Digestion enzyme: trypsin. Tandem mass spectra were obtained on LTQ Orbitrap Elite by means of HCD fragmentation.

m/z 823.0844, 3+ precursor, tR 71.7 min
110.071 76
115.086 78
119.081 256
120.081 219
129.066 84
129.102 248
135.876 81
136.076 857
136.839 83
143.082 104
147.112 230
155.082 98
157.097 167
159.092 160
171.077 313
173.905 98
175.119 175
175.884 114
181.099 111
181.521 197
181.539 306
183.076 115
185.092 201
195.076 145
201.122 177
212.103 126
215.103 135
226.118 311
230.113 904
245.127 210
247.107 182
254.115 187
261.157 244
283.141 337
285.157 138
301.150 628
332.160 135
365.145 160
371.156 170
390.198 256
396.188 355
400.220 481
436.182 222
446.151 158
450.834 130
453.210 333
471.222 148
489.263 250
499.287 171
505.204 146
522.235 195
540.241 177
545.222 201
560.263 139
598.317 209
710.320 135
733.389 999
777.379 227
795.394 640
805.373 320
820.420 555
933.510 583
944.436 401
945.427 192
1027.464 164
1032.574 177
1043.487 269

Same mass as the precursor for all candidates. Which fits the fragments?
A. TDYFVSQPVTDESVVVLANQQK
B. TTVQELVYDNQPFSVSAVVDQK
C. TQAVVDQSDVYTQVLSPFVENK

C, that is, TQAVVDQSDVYTQVLSPFVENK. b and y ions that find a matching peak: 1 for A, 3 for B and 14 for C.

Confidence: almost certain, 99%
Annotation:
ion	m/z
imm(F)	120.081
y1-H2O	129.102
imm(Y)	136.076
y1	147.112
internal SP-CO	157.097
internal SP	185.092
internal LS	201.122
b2-H2O	212.103
internal VD	215.103
b2	230.113
internal PF	245.127
y2	261.157
b3-H2O	283.141
b3	301.150
internal SPF	332.160
y3	390.198
b4	400.220
internal DQSD	446.151
y4	489.263
b5	499.287
y6	733.389
y7	820.420
y8	933.510
b9	944.436
y9	1032.574
b10	1043.487